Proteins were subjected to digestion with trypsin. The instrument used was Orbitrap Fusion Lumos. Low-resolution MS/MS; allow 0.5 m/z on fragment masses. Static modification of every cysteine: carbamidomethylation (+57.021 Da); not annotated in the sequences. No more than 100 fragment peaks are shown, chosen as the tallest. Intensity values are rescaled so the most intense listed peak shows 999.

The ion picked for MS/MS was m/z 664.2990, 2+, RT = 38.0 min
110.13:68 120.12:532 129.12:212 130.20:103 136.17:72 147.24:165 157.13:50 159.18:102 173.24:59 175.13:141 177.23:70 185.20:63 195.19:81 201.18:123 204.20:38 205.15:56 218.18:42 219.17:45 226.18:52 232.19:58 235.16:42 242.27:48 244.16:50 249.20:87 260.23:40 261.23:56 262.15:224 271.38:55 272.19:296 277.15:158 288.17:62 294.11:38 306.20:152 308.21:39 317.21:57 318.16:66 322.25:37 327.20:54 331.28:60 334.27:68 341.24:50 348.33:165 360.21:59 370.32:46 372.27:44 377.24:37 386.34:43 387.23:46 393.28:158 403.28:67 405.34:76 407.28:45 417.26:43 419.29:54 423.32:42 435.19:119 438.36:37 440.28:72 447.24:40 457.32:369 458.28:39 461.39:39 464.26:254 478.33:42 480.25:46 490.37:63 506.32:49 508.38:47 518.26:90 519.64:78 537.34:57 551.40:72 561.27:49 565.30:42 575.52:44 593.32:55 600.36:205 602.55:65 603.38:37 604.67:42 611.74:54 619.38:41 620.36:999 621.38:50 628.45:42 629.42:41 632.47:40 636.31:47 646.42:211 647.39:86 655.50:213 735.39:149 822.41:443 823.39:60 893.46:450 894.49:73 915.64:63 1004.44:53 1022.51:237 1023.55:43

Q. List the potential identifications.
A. TGFEASDYPQGR
Confidence: 0.98
Close rivals: none in contention

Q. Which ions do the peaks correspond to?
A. 175.13 is y1 | 232.19 is y2 | 360.21 is y3 | 457.32 is y4 | 620.36 is y5 | 735.39 is y6 | 822.41 is y7 | 893.46 is y8 | 1022.51 is y9 | 159.18 is b2 | 306.20 is b3 | 435.19 is b4 | 506.32 is b5 | 593.32 is b6 | 157.13 is y1-H2O | 440.28 is y4-NH3 | 1004.44 is y9-H2O | 288.17 is b3-H2O | 417.26 is b4-H2O | 407.28 is a4 | 478.33 is a5 | 655.50 is precursor-H2O(2+) | 120.12 is imm F | 136.17 is imm Y | 458.28 is y4 iso1 | 621.38 is y5 iso1 | 823.39 is y7 iso1 | 894.49 is y8 iso1 | 1023.55 is y9 iso1